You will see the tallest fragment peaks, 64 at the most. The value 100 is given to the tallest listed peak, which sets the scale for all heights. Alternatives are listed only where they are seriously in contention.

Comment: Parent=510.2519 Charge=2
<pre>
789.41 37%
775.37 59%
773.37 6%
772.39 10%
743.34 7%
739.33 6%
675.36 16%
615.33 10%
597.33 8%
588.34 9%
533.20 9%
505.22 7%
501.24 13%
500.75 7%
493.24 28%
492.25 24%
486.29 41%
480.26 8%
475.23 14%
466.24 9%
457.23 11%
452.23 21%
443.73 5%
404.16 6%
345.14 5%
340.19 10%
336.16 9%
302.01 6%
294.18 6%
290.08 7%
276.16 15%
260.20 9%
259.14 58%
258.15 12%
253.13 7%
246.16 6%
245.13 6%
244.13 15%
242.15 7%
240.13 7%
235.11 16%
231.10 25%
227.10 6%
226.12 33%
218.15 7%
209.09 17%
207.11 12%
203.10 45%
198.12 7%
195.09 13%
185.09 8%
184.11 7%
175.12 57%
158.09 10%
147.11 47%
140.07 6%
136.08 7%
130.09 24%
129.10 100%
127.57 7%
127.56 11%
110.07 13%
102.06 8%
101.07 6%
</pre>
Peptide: DKC(+57.02)EPLEK at M+1 (highly likely, 90%) or TENSGEALAK (less likely, 5%)
More than one sequence is compatible with the scan.
Modifications: carbamidomethylation on C3
Formula: C42H71N11O16S
Monoisotopic mass: 1017.4801 Da
Intensity explained: 43%
Measured neutral mass: 1018.489 Da (M+1 peak)
Ions assigned under the best match: 129.10 [y(1)-H2O] | 775.37 [y(6)] | 147.11 [y(1)] | 486.29 [y(4)] | 226.12 [b(2)-H2O] | 130.09 [y(1)-NH3] | 452.23 [y(7)^2+] | 244.13 [b(2)] | 276.16 [y(2)] | 501.24 [precursor-NH3^2+] | 258.15 [y(2)-H2O] | 615.33 [y(5)] | 340.19 [internal EPL] | 533.20 [b(4)] | 102.06 [immonium E] | 597.33 [y(5)-H2O] | 500.75 [precursor-H2O^2+] | 743.34 [b(6)] | 227.10 [b(2)-NH3] | 404.16 [b(3)] | 443.73 [y(7)-NH3^2+]

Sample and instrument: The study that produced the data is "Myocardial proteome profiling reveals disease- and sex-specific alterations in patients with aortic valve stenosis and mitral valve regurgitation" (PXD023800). The analysed material came from Homo sapiens. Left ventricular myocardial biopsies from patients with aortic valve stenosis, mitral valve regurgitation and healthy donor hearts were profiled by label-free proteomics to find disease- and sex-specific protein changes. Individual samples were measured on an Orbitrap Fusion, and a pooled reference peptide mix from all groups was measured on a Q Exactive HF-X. SDS lysis, bead homogenisation, SP3 clean-up, trypsin/LysC digestion, StageTips; pooled peptide reference; nanoLC C18 200-min gradient; Q Exactive HF-X Top20 DDA (reference) or Orbitrap Fusion (individual samples); label-free. Protease used: trypsin. Tandem mass spectra were obtained by HCD.